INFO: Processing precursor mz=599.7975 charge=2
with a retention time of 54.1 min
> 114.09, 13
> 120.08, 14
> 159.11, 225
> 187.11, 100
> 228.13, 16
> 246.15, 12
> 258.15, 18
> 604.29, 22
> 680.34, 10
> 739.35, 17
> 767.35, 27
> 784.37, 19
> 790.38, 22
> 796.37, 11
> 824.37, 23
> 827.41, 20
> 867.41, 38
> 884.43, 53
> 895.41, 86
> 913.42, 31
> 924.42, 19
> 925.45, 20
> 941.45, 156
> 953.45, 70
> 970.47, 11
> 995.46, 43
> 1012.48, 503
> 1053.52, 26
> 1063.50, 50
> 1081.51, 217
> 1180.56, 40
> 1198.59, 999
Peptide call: SVAGGFRDYQV (99%)
Modifications: none | Matched intensity: 88% | Bonds covered: 8 of 10 | Organism: Homo sapiens
Peak assignments: y(2) (246.15), y(5) (680.34), y(6) (827.41), y(7) (884.43), y(8) (941.45), y(9) (1012.48), b(2) (187.11), b(3) (258.15), b(8) (790.38), b(9) (953.45), b(10) (1081.51), y(2)-H2O (228.13), y(8)-NH3 (924.42), y(9)-NH3 (995.46), b(10)-H2O (1063.50), a(2) (159.11), a(9) (925.45), a(10) (1053.52), p (1198.59), imm. F (120.08)

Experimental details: Organism(s): Homo sapiens. Sample details: run type: fraction series; strain: SK-N-MC expressing HLA-A*02:01; material: cells; health: Ewing sarcoma; treatment: untreated; extract: HLA class I peptides (bb7.2 immunoprecipitation); fraction: 8. No digest: the peptides were measured without adding a protease. Acquired on Orbitrap Fusion.